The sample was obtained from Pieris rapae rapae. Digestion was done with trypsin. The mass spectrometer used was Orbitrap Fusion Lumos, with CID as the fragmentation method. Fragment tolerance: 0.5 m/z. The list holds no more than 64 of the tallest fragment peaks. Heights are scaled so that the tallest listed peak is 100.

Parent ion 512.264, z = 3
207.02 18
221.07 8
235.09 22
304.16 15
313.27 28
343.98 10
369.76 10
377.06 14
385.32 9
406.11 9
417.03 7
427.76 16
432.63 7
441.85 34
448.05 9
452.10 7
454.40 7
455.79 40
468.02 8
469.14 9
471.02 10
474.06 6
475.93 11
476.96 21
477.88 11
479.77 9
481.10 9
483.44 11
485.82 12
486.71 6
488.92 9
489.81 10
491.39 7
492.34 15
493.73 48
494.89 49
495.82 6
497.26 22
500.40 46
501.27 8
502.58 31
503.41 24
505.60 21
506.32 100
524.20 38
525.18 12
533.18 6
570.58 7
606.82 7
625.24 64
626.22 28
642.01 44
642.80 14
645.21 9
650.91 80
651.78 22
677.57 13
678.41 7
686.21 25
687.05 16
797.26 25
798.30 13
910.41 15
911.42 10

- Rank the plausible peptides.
  YAVKDYGLTFTEK
Posterior probability: 99%

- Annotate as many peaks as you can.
  a2+	207.02
b2+	235.09
y5++	313.27
y6++	369.76
y3+	377.06
b8++	455.79
y8++	479.77
b9-H2O++	497.26
y4+	524.20
y4+ isotope	525.18
y5+	625.24
y5+ isotope	626.22
y11++	650.91
b7+	797.26
b7+ isotope	798.30
b8+	910.41
b8+ isotope	911.42

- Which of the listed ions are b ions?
  b2, b7 and b8.

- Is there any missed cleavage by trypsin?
  1; cleavage was missed after K4.

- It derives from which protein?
  Voltage-dependent anion-selective channel protein 3 (PIBRA_LOCUS2000, A0A9P0T4I5, Pieris brassicae), residues 108 to 120; the same sequence is also encoded elsewhere (other genes: 1).

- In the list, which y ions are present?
  y3, y4, y5, y6, y8 and y11.